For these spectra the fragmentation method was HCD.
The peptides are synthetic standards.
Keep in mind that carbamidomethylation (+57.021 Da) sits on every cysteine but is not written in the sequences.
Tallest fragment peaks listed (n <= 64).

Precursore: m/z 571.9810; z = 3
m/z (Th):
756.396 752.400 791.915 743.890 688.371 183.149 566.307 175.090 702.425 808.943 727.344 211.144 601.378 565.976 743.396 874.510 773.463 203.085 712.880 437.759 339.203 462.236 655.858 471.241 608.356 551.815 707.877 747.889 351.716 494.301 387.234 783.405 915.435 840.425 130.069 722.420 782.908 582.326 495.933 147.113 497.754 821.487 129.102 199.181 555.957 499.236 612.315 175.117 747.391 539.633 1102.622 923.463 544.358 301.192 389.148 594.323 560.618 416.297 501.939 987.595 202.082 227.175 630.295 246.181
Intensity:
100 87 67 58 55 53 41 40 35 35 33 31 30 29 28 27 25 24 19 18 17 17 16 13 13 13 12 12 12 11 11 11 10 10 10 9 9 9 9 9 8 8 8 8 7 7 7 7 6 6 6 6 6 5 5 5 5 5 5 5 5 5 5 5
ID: PLQCLDITATGQKLR
Match probability: 99%
Chemical formula: C73H128N22O23S; Intensity explained: 62%; Cleavages seen: 13 of 14
Interpreted peaks: y1 (175.117), y3 (416.297), y4 (544.358), y5 (601.378), y5²⁺ (301.192), y6 (702.425), y6²⁺ (351.716), y7 (773.463), y7²⁺ (387.234), y8 (874.510), y8²⁺ (437.759), y9 (987.595), y9²⁺ (494.301), y10 (1102.622), y10²⁺ (551.815), y11²⁺ (608.356), y12²⁺ (688.371), y13²⁺ (752.400), y13³⁺ (501.939), y14²⁺ (808.943), y14³⁺ (539.633), b2 (211.144), b3 (339.203), b4 (499.236), b5 (612.315), b6 (727.344), b7 (840.425), y13-H2O²⁺ (743.396), y13-NH3²⁺ (743.890), b8-H2O (923.463), a2 (183.149), a4 (471.241), prec-H2O³⁺ (565.976), prec-NH3³⁺ (566.307), internal CLD (389.148)